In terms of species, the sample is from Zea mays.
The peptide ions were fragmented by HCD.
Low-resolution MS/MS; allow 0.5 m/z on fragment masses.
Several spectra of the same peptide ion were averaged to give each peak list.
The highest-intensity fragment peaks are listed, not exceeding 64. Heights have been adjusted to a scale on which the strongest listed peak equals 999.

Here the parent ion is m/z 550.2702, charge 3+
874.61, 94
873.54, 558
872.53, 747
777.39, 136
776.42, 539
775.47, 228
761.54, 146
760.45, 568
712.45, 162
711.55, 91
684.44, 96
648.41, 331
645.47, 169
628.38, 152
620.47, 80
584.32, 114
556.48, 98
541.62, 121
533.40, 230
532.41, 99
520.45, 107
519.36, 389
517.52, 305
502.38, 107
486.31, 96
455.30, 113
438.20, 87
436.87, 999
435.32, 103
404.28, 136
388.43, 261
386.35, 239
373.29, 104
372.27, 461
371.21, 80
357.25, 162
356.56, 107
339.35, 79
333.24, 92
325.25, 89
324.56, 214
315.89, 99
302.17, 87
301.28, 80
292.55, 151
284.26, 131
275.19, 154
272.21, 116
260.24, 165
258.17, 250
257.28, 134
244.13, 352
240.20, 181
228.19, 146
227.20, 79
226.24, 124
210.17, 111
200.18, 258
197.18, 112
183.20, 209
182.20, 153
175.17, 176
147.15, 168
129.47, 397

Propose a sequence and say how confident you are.
RSQM[Oxidation]EQIDQLEQK
Probability correct: 99%

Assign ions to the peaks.
y1	147.15
b2-H2O	226.24
b2	244.13
y2-NH3	258.17
b4(2+)	260.24
y2	275.19
b3	372.27
b3+i	373.29
y3	404.28
y4	517.52
b4	519.36
b4+i	520.45
a5	620.47
y5-NH3	628.38
y5	645.47
b5	648.41
y6	760.45
y6+i	761.54
b6	776.42
b6+i	777.39